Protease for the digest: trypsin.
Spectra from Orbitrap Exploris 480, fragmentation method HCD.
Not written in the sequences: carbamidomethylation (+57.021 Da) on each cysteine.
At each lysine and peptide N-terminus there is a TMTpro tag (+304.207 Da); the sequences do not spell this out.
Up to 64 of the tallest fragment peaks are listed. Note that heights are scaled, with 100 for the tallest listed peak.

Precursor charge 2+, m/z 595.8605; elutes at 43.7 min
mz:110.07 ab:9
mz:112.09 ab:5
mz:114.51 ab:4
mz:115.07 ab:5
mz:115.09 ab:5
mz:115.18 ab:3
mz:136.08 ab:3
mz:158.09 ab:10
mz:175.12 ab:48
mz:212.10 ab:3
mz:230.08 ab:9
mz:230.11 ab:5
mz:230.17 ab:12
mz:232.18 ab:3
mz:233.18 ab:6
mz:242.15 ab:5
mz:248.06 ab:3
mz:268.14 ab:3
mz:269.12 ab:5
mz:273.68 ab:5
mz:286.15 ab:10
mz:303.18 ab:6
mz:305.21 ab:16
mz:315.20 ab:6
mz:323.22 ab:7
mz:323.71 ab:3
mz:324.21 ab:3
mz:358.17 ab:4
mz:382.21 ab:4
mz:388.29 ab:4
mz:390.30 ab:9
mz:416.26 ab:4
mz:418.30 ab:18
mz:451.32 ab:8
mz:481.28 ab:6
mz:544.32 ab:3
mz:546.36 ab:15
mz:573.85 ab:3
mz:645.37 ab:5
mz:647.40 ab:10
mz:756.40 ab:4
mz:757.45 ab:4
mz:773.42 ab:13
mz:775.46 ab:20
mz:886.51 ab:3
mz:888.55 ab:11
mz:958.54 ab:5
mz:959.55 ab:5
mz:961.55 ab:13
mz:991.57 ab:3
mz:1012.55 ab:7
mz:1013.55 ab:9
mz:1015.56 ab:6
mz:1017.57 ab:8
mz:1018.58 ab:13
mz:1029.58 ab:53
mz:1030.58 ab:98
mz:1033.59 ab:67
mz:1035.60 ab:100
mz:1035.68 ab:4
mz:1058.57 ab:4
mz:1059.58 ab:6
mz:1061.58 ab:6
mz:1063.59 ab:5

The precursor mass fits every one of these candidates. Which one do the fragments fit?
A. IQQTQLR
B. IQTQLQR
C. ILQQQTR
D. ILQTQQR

Choose B, IQTQLQR. Number of matched b and y ions: 7 for A, 11 for B, 3 for C and 5 for D.

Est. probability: 99%
Annotated peaks: 175.12: y1; 303.18: y2; 416.26: y3; 544.32: y4; 645.37: y5; 773.42: y6; 418.30: b1; 546.36: b2; 647.40: b3; 775.46: b4; 888.55: b5; 158.09: y1-17; 286.15: y2-17; 756.40: y6-17; 757.45: b4-18; 390.30: a1; 358.17: internal QTQ; 112.09: imm R-17; 305.21: tag ion